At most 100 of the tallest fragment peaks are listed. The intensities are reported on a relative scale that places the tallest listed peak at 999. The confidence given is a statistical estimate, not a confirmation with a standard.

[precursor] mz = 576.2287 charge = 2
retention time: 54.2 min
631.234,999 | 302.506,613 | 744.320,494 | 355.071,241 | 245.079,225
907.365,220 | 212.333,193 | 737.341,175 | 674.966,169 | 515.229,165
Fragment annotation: 245.079 b2, 631.234 y4, 744.320 y5, 907.365 y6
Rank 1: EDYIC[+119.0041]YAR, 0.40

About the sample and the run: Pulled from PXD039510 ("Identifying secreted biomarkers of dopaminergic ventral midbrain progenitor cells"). The sample originates from Homo sapiens. Secreted proteins from human embryonic stem cell-derived caudal (dopaminergic) and rostral ventral midbrain progenitor cultures were compared by shotgun proteomics to find supernatant biomarkers for quality control of cell therapy products for Parkinson's disease. The two variants differ only by FGF8b addition at day 9 for the caudal condition; global supernatant and extracellular-vesicle enriched fractions were analysed. The sample: method: label-free LC-MS/MS, Q Exactive HF-X. The digest was prepared with trypsin. Peptide fragmentation: HCD.